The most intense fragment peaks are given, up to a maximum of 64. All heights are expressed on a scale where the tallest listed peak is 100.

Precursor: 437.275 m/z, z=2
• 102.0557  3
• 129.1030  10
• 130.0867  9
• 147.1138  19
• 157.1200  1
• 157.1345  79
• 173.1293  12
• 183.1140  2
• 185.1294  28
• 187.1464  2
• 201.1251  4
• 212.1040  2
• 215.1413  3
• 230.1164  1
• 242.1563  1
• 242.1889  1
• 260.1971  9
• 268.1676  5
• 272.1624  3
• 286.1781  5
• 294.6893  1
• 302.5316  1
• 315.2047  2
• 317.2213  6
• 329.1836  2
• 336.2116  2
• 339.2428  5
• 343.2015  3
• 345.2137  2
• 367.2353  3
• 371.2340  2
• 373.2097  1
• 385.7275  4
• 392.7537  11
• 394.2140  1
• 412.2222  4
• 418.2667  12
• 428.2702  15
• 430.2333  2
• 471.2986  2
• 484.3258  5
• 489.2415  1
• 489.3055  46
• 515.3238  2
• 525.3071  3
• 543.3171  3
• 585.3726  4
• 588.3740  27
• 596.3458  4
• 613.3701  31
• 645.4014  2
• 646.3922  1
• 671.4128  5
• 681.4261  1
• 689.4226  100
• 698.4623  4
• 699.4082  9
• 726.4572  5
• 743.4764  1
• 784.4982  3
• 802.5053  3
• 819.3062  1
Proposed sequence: ALTVATGIK (confident)
Chemical formula: C39H72N10O12 | Intensity explained: 79% | Cleavages seen: 8 of 8 | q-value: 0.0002 | Neutral mass: 872.535 Da | Residues whose order the peaks leave open: none
Peak labels: 129.1030 y1-18; 130.0867 y1-17; 147.1138 y1; 157.1345 a2; 185.1294 b2; 187.1464 internal LT-28; 201.1251 y4-17(2+); 212.1040 internal ATG-18; 215.1413 internal LT; 230.1164 internal ATG; 242.1889 y2-18; 260.1971 y2; 268.1676 b3-18; 272.1624 internal TVA; 286.1781 b3; 294.6893 y6(2+); 317.2213 y3; 329.1836 internal VATG; 336.2116 y7-18(2+); 343.2015 internal ATGI; 345.2137 y7(2+); 367.2353 b4-18; 373.2097 internal TVAT; 392.7537 y8-18(2+); 418.2667 y4; 428.2702 precursor-18(2+); 471.2986 y5-18; 489.3055 y5; 588.3740 y6; 596.3458 b7-18; 671.4128 y7-18; 689.4226 y7; 784.4982 y8-18; 802.5053 y8

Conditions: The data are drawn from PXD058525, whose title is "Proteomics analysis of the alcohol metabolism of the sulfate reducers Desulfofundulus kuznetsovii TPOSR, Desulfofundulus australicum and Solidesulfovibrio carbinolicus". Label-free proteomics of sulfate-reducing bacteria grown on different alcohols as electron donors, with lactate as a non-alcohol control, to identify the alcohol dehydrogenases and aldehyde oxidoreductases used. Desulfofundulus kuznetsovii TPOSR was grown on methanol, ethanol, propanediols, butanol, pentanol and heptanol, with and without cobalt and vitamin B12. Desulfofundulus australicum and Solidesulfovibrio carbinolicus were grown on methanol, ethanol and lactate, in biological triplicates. Sample details: material: cells; genotype: wild type; treatment: electron donor: ethanol; dose: 20 mM; medium: sulfate basal medium with cobalt and vitamin B12; time: mid-exponential phase. Proteolysis was carried out with trypsin. Setup: Orbitrap Exploris 480, HCD.